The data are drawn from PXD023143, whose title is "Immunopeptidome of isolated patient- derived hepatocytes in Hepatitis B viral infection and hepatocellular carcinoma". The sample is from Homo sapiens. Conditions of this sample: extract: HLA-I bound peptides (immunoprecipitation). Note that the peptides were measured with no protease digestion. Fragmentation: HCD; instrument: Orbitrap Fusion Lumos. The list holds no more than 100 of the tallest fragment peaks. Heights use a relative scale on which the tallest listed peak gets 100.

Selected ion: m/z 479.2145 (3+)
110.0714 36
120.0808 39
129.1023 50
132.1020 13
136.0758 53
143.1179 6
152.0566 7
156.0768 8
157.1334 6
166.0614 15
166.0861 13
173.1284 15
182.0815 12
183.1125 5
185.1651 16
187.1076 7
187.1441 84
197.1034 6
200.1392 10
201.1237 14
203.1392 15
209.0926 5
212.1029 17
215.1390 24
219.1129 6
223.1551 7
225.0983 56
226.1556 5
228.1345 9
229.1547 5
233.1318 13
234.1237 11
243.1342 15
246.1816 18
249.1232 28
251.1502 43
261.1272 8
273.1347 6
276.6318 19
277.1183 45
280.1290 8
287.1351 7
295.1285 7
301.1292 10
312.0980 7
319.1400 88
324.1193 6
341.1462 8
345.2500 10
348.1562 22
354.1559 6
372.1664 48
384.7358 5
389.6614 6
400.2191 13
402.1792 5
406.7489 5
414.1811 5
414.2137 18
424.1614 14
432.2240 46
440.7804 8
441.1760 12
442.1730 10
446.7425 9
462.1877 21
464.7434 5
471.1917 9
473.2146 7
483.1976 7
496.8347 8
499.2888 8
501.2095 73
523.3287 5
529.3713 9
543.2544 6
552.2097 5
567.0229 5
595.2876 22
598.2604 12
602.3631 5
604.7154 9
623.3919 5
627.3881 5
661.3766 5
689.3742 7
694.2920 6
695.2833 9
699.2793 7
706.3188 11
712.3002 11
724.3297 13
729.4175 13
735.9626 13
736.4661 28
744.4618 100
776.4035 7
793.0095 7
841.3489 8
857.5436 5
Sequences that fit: {"SHFEPNEYIHY": 0.99}
Elemental formula: C67H86N16O20 | Monoisotopic mass: 1434.6204 Da | Share of listed intensity explained: 37% | Source protein: Aconitate hydratase, mitochondrial (ACO2, Q99798) | Organism: Homo sapiens | Neutral mass: 1434.622 Da | Stretches of unproven order: S1-H2
Peak assignments:
y2	319.1400
b4	501.2095
b2	225.0983
immonium Y	136.0758
b3	372.1664
y3	432.2240
immonium F	120.0808
immonium H	110.0714
y4	595.2876
y3-H2O	414.2137
y5	724.3297
y1	182.0815
b5	598.2604
b6	712.3002
y5-H2O	706.3188
y2-H2O	301.1292
b6-NH3	695.2833
b7	841.3489
int(EPN)	341.1462
parent-H2O(3+)	473.2146
b4-H2O	483.1976
b3-H2O	354.1559
int(EYIH)	543.2544
a2	197.1034
b6-H2O	694.2920
Looks chimeric with: TLSQAIVKV/2 at m/z 479.80, with b2 215.1390, y2 246.1816, y3 345.2500, y5 529.3713, y7 744.4618, y8 857.5436